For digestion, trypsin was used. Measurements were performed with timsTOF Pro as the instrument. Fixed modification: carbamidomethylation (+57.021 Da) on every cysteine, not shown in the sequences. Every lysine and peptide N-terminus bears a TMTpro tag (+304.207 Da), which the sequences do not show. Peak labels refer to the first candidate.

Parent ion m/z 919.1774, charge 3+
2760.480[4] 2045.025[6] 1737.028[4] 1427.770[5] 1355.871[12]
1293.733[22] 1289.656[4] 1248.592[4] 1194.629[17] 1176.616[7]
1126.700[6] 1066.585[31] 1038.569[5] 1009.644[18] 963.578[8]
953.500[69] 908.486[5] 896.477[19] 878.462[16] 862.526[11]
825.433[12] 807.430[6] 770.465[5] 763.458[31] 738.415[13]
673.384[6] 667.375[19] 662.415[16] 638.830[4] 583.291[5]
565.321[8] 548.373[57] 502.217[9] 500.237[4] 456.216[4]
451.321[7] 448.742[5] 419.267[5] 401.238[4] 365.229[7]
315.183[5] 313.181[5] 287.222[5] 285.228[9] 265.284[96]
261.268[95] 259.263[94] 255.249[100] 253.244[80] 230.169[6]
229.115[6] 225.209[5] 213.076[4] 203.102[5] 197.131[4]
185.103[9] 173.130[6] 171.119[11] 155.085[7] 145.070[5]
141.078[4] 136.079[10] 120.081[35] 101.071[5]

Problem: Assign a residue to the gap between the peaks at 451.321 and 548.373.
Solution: That is a gap of 97.052, so it matches proline (P) (residue mass 97.053).

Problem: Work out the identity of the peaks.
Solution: y1 +K = 451.321, y2 +P = 548.373, y3 +N = 662.415, y4 +T = 763.458, y5 +V = 862.526, y6 +T = 963.578, b3 +NFT = 667.375, b4 +A = 738.415, b5 +S = 825.433, b6 +A = 896.477, b7 +G = 953.500, b8 +I = 1066.585, b9 +Q = 1194.629, b10 +V = 1293.733, b5-H2O = 807.430, b6-H2O = 878.462, b9-H2O = 1176.616, Imm-Q = 101.071, Imm-F = 120.081

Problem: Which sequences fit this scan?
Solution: NFTASAGIQVVGDDLTVTNPK
P(correct): 0.99
Other candidates: none found

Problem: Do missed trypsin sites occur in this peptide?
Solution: No site was missed.